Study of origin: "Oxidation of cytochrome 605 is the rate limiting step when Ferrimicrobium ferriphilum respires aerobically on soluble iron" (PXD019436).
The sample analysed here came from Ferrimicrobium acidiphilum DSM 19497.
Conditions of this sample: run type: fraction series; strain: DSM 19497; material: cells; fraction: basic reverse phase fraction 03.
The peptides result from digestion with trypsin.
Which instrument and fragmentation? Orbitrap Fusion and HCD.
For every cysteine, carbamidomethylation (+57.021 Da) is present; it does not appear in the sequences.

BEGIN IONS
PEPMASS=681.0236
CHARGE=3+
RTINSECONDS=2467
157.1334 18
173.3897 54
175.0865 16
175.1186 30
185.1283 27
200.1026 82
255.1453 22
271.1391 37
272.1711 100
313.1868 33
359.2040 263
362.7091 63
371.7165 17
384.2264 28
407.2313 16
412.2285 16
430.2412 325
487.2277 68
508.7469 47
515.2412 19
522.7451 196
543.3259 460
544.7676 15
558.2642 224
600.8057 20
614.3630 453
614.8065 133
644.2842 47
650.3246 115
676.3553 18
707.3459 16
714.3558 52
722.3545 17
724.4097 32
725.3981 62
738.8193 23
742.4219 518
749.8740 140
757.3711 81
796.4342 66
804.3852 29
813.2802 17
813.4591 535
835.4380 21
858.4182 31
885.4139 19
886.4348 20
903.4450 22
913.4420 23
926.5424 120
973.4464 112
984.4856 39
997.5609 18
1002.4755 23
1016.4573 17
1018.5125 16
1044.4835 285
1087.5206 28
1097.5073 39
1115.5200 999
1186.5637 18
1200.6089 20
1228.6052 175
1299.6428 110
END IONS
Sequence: MVFHEITDAAIAQALASPR
ID confidence: 99%
Modified residues: none
Bond coverage: 15 of 18
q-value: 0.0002
Protein: DNA topoisomerase 1 (topA, A0A0D8FUM1)
Location: 121-139
Measured neutral mass: 2040.049 Da
Labelled peaks: 175.1186 [y_1], 272.1711 [y_2], 359.2040 [y_3], 430.2412 [y_4], 543.3259 [y_5], 614.3630 [y_6], 742.4219 [y_7], 371.7165 [y_7²⁺], 813.4591 [y_8], 407.2313 [y_8²⁺], 926.5424 [y_9], 515.2412 [b_4], 644.2842 [b_5], 757.3711 [b_6], 858.4182 [b_7], 973.4464 [b_8], 487.2277 [b_8²⁺], 1044.4835 [b_9], 522.7451 [b_9²⁺], 1115.5200 [b_10], 558.2642 [b_10²⁺], 1228.6052 [b_11], 614.8065 [b_11²⁺], 1299.6428 [b_12], 650.3246 [b_12²⁺], 714.3558 [b_13²⁺], 749.8740 [b_14²⁺], 255.1453 [y_2-NH3], 412.2285 [y_4-H2O], 724.4097 [y_7-H2O], 725.3981 [y_7-NH3], 362.7091 [y_7-H2O²⁺], 796.4342 [y_8-NH3], 1097.5073 [b_10-H2O], 1087.5206 [a_10], 1200.6089 [a_11], 157.1334 [int(AI-CO)], 185.1283 [int(AI)], 200.1026 [int(AQ)], 271.1391 [int(AQA)], 313.1868 [int(IAQ)], 384.2264 [int(AIAQ)]